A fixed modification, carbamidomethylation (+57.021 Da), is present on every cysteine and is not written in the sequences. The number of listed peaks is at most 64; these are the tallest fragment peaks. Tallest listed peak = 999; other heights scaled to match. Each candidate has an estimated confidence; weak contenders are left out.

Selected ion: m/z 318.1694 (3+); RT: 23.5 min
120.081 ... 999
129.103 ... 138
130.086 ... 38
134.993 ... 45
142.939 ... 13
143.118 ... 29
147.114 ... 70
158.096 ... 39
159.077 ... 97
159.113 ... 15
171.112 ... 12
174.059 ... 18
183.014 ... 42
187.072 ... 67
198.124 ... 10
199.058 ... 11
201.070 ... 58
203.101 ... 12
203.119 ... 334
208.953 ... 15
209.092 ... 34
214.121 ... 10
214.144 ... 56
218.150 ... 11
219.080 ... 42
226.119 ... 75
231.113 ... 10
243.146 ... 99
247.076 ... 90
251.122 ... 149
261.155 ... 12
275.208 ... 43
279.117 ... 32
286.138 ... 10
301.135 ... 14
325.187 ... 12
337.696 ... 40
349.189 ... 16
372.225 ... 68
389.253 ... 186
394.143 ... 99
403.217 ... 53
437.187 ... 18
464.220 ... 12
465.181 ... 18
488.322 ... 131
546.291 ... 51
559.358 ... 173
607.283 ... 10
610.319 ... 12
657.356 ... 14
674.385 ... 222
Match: FMDAVNKK
Confidence: 0.99
Modified residues: none
Backbone bonds with an ion: 7 of 7
Protein's organism: Homo sapiens
Measured neutral mass: 951.486 Da
Labelled peaks:
120.081 ... 999 <F immonium>
129.103 ... 138 <y1-H2O+>
130.086 ... 38 <y1-NH3+>
134.993 ... 45 <unassigned>
142.939 ... 13 <unassigned>
143.118 ... 29 <internal AV-CO>
147.114 ... 70 <y1+>
158.096 ... 39 <unassigned>
159.077 ... 97 <internal DA-CO>
159.113 ... 15 <unassigned>
171.112 ... 12 <internal AV>
174.059 ... 18 <unassigned>
183.014 ... 42 <unassigned>
187.072 ... 67 <internal DA>
198.124 ... 10 <unassigned>
199.058 ... 11 <unassigned>
201.070 ... 58 <unassigned>
203.101 ... 12 <unassigned>
203.119 ... 334 <unassigned>
208.953 ... 15 <unassigned>
209.092 ... 34 <unassigned>
214.121 ... 10 <internal VN>
214.144 ... 56 <unassigned>
218.150 ... 11 <unassigned>
219.080 ... 42 <internal MD-CO>
226.119 ... 75 <unassigned>
231.113 ... 10 <unassigned>
243.146 ... 99 <internal NK>
247.076 ... 90 <internal MD>
251.122 ... 149 <a2+>
261.155 ... 12 <unassigned>
275.208 ... 43 <y2+>
279.117 ... 32 <b2+>
286.138 ... 10 <internal DAV>
301.135 ... 14 <unassigned>
325.187 ... 12 <unassigned>
337.696 ... 40 <y6++>
349.189 ... 16 <unassigned>
372.225 ... 68 <y3-NH3+>
389.253 ... 186 <y3+>
394.143 ... 99 <b3+>
403.217 ... 53 <y7++>
437.187 ... 18 <a4+>
464.220 ... 12 <unassigned>
465.181 ... 18 <b4+>
488.322 ... 131 <y4+>
546.291 ... 51 <unassigned>
559.358 ... 173 <y5+>
607.283 ... 10 <unassigned>
610.319 ... 12 <unassigned>
657.356 ... 14 <y6-NH3+>
674.385 ... 222 <y6+>

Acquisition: The sample is from Homo sapiens. Digestion of the proteins employed trypsin. Peptide fragmentation: HCD.